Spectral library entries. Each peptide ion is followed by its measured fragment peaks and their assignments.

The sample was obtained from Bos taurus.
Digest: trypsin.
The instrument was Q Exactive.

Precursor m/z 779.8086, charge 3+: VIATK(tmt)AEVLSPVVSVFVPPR
101.07 [14%] 102.06 [9%] [imm. E] 110.07 [59%] 119.05 [8%] 120.08 [54%] [imm. F] 132.08 [6%] 133.04 [8%] 136.08 [94%] 141.10 [7%] 155.08 [6%]
157.13 [6%] 159.09 [31%] 169.10 [8%] 169.13 [21%] 173.13 [7%] 173.15 [7%] 175.12 [21%] [y1] 175.16 [6%] 183.15 [8%] 185.09 [11%]
185.16 [33%] [a2] 188.16 [8%] 197.13 [20%] 199.11 [7%] 201.09 [8%] 201.12 [10%] 213.09 [12%] 213.16 [17%] [b2] 227.10 [10%] 230.17 [100%] [cleaved tag]
237.17 [7%] 248.18 [77%] 284.16 [7%] [internal SPV] 296.20 [7%] [internal PVV] 301.21 [6%] 352.20 [14%] [y3-NH3] 359.21 [7%] 365.22 [6%] 369.22 [22%] [y3] 376.28 [47%]
473.33 [58%] 505.32 [6%] 530.35 [11%] [internal ATK(tmt)] 601.39 [6%] [internal ATK(tmt)A] 602.38 [7%] 609.31 [5%] 615.36 [13%] [y5] 629.38 [6%] 658.40 [11%] 659.40 [7%] [internal TK(tmt)AE]
696.33 [7%] 730.43 [13%] 749.37 [6%] 801.46 [18%] [y7] 802.48 [6%] 829.50 [7%] 859.40 [9%] 900.53 [13%] [y8] 917.38 [11%] 942.58 [12%] [b7]
1041.66 [7%] [b8] 1096.65 [27%] [y10] 1183.68 [14%] [y11] 1296.77 [8%] [y12]
Probability correct: 99%